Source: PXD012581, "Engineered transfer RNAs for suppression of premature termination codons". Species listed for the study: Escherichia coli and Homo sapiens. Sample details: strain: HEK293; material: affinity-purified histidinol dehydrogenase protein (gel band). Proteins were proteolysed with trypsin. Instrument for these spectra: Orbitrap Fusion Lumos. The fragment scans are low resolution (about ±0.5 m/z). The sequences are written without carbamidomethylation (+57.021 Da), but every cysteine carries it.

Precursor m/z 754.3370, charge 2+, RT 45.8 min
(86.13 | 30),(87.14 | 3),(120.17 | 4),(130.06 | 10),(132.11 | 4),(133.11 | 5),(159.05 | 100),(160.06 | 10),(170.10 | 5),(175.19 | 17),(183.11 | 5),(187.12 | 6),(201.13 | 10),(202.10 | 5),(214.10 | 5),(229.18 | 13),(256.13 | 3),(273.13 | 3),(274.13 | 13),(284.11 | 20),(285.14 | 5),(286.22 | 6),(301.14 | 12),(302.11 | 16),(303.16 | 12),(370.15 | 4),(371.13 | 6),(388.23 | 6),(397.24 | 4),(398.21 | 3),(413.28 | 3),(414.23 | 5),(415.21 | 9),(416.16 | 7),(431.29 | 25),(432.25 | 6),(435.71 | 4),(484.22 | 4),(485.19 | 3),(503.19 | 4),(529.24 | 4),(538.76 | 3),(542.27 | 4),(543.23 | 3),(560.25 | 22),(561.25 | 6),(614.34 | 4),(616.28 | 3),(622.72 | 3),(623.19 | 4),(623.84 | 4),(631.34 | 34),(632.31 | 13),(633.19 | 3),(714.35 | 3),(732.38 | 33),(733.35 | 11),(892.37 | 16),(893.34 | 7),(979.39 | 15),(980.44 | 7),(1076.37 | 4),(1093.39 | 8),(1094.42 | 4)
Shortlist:
1) IDWNSCTAEQQR, probability 0.99
PTMs: only the fixed ones; Share of listed intensity explained: 64%; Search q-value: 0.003; Protein match: Histidinol dehydrogenase (hisD, P06988); Precursor neutral mass: 1506.659 Da; Termini: one end was not made by the enzyme
Assignments: 175.19 y1, 303.16 y2, 431.29 y3, 560.25 y4, 631.34 y5, 732.38 y6, 892.37 y7, 979.39 y8, 1093.39 y9, 229.18 b2, 415.21 b3, 529.24 b4, 616.28 b5, 286.22 y2-NH3, 413.28 y3-H2O, 414.23 y3-NH3, 542.27 y4-H2O, 614.34 y5-NH3, 714.35 y6-H2O, 1076.37 y9-NH3, 397.24 b3-H2O, 201.13 a2, 159.05 imm(W), 432.25 y3 isotope, 561.25 y4 isotope, 632.31 y5 isotope, 733.35 y6 isotope, 893.34 y7 isotope, 980.44 y8 isotope, 1094.42 y9 isotope